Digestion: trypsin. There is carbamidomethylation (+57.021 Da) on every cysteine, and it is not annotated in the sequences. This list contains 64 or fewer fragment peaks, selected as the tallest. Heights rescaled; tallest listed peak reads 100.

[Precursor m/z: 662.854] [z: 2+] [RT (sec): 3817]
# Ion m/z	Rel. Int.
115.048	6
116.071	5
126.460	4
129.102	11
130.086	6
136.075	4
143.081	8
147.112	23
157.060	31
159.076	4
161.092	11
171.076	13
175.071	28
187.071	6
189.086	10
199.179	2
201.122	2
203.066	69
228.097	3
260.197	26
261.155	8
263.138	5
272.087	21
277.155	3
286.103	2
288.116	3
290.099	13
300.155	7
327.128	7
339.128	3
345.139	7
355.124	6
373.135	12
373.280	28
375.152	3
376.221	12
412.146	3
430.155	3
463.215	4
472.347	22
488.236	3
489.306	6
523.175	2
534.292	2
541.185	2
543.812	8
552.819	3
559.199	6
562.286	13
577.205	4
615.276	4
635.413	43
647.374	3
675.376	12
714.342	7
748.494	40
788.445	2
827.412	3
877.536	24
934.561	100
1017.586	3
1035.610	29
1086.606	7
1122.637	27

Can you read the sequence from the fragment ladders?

The precursor at m/z 662.854 with charge 2+ has a neutral mass of 1323.693 Da.

y series from the C-terminal end, starting value H2O + H+ (19.018):
y1 147.112: +128.094 = K
y2 260.197: +113.085 = L/I
y3 373.280: +113.083 = L/I
y4 472.347: +99.067 = V
y5 635.413: +163.066 = Y
y6 748.494: +113.081 = L/I
y7 877.536: +129.042 = E
y8 934.561: +57.025 = G
y9 1035.610: +101.049 = T
y10 1122.637: +87.027 = S
Delta (MH+ - last y): 202.06 = a gap consistent with A + M, or D + S

b series, reading in from the N-terminus, initial value a proton (1.007):
b2 203.066: +202.059 = a gap consistent with A + M, or D + S
b3 290.099: +87.033 = S
b? 577.205: +287.106 = a gap, not read here

Putting the steps together: [gap 202.059]STGELYVLLK. This is not a full sequence. Read L as L or I.

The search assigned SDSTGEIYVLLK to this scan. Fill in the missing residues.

202.059 Da is SD, whose residues add up to 202.059.
Peptide mass: 1323.692 Da (calculated).

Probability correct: 0.99
Identified fragments: 147.112 y_1; 260.197 y_2; 373.280 y_3; 472.347 y_4; 635.413 y_5; 748.494 y_6; 877.536 y_7; 934.561 y_8; 1035.610 y_9; 1122.637 y_10; 203.066 b_2; 290.099 b_3; 577.205 b_6; 129.102 y_1-H2O; 130.086 y_1-NH3; 1017.586 y_9-H2O; 552.819 y_10-H2O^2; 272.087 b_3-H2O; 373.135 b_4-H2O; 430.155 b_5-H2O; 559.199 b_6-H2O; 175.071 a_2; 159.076 int. TG; 161.092 int. ST-CO; 171.076 int. ST-H2O; 187.071 int. GE; 189.086 int. ST; 263.138 int. YV; 277.155 int. IY; 288.116 int. TGE; 300.155 int. GEI; 375.152 int. STGE; 376.221 int. IYV; 463.215 int. GEIY; 489.306 int. IYVL; 136.075 imm Y